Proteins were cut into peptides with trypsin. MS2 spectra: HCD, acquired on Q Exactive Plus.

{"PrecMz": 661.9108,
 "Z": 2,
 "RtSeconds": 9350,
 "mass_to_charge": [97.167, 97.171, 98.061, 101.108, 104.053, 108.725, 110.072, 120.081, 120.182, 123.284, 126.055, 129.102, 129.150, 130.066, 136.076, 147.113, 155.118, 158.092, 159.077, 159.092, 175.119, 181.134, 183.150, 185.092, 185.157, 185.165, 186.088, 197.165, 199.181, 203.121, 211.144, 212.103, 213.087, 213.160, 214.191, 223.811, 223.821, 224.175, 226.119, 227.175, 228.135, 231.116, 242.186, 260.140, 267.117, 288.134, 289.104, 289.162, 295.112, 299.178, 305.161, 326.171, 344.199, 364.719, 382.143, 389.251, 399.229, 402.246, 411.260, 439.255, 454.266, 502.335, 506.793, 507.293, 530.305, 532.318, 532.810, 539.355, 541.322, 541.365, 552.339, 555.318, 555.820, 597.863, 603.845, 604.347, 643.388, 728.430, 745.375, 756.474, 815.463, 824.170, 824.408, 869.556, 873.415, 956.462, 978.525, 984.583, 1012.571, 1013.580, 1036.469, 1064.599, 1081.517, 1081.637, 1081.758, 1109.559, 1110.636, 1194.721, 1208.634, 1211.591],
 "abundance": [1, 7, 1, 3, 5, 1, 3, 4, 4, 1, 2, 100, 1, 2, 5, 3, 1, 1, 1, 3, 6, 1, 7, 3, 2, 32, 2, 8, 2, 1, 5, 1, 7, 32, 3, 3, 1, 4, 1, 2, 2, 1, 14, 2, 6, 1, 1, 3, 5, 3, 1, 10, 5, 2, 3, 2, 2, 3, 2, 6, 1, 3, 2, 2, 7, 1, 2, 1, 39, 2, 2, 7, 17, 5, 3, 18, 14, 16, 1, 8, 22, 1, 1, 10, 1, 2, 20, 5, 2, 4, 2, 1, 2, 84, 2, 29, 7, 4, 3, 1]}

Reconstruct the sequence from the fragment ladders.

Precursor record: m/z 661.9108 | charge 2+ | neutral mass 1321.807 Da.

y series, read from the C-terminus, starting from water plus a proton (19.018):
y1 175.119: +156.101 = R
y2 289.162: +114.043 = N
y3 402.246: +113.084 = L/I
y4 530.305: +128.059 = Q
y5 643.388: +113.083 = L/I
y6 756.474: +113.086 = L/I
y7 869.556: +113.082 = L/I
y8 984.583: +115.027 = D
y9 1081.637: +97.054 = P
y10 1194.721: +113.084 = L/I
Difference between MH+ and the last y ion: 128.09 = K

Start at 1.007 (a proton) and follow the b series from the N-terminus:
b2 242.186: +241.179 = a gap that could be K + L/I
b4 454.266: +212.080 = a gap that could be D + P

Answer: the peptide is KIPDLLLQINR, with calculated mass 1321.808 Da. The ladders do not distinguish L from I.

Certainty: confident
Annotation: 101.108 (a1), 158.092 (y1-NH3), 175.119 (y1), 214.191 (a2), 224.175 (b2-H2O), 242.186 (b2), 289.162 (y2), 326.171 (int(IPD)), 402.246 (y3), 439.255 (int(IPDL)), 454.266 (b4), 530.305 (y4), 532.318 (y9-H2O 2+), 532.810 (y9-NH3 2+), 541.322 (y9 2+), 552.339 (int(PDLLL)), 597.863 (y10 2+), 643.388 (y5), 756.474 (y6), 869.556 (y7), 984.583 (y8), 1081.637 (y9), 1194.721 (y10)